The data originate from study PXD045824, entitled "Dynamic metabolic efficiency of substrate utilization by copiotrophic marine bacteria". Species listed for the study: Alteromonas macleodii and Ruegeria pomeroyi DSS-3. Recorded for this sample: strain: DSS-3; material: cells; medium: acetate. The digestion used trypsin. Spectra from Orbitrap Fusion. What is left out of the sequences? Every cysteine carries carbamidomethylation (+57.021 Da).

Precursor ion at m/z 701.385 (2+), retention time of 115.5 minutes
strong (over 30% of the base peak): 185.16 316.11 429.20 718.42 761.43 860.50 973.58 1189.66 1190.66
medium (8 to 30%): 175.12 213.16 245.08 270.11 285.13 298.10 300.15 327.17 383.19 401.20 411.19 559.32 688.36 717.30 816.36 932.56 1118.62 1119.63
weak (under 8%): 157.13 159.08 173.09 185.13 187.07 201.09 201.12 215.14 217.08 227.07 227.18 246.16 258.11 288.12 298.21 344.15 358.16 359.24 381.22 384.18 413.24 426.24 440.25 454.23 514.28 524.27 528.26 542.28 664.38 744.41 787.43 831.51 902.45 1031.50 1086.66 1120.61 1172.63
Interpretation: EDALIVPSAALFR
Est. probability: 90%
Modifications: none; Calculated mass: 1400.7664 Da; Intensity explained: 63%; Source protein: Efflux transporter, RND family, MFP subunit (SPO1497, Q5LTB7); Taxon: Ruegeria pomeroyi; Observed mass: 1400.755 Da; Residues the ladder does not order: E1-D2, S8-F12
Assignments: 157.13 internal AL-CO | 159.08 internal SA | 175.12 y1 | 185.13 internal AL | 185.16 internal IV-CO | 187.07 internal DA | 213.16 internal IV | 217.08 a2 | 227.07 b2-H2O | 227.18 internal LI | 245.08 b2 | 288.12 a3 | 298.10 b3-H2O | 298.21 internal ALI | 300.15 internal DAL | 316.11 b3 | 327.17 internal PSAA | 381.22 y7++ | 401.20 a4 | 411.19 b4-H2O | 413.24 internal DALI | 429.20 b4 | 440.25 internal PSAAL | 514.28 a5 | 524.27 b5-H2O | 542.28 b5 | 664.38 y6 | 761.43 y7 | 860.50 y8 | 973.58 y9 | 1086.66 y10